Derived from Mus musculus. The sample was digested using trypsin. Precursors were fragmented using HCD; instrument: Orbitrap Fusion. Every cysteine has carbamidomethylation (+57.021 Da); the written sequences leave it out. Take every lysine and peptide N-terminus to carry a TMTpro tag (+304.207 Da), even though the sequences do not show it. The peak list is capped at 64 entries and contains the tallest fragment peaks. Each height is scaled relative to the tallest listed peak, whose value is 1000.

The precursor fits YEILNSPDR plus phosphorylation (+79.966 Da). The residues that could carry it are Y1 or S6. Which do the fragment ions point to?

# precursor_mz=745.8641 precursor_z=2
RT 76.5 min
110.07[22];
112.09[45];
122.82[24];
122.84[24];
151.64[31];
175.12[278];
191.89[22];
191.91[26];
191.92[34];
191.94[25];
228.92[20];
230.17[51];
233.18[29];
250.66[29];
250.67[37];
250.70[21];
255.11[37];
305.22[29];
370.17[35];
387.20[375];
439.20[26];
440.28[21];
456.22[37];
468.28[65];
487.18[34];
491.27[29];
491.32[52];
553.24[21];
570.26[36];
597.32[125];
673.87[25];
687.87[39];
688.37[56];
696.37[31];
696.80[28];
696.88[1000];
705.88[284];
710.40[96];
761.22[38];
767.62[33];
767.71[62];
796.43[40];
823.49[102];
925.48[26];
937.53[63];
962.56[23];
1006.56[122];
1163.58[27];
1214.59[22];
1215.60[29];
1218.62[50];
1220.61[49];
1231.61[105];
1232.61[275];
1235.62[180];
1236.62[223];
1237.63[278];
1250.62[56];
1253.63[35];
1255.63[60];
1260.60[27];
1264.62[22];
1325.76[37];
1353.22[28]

The site is S6, and the peptide is written YEILNS(+79.97)PDR. Take b2 at 597.32, b3 at 710.40 and b4 at 823.49: this evidence fits S6 and not Y1.

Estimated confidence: 99%
Ion assignments: {"696.88": "parent-H3PO4²⁺", "387.20": "y3", "175.12": "y1", "597.32": "b2", "1006.56": "b6-H3PO4", "823.49": "b4", "710.40": "b3", "468.28": "b1", "937.53": "b5", "112.09": "imm R-NH3", "796.43": "y7-H3PO4", "456.22": "y4-H3PO4", "570.26": "y5-H3PO4", "370.17": "y3-NH3", "305.22": "cleaved tag", "925.48": "y8-H3PO4", "439.20": "y7-NH3²⁺", "440.28": "a1"}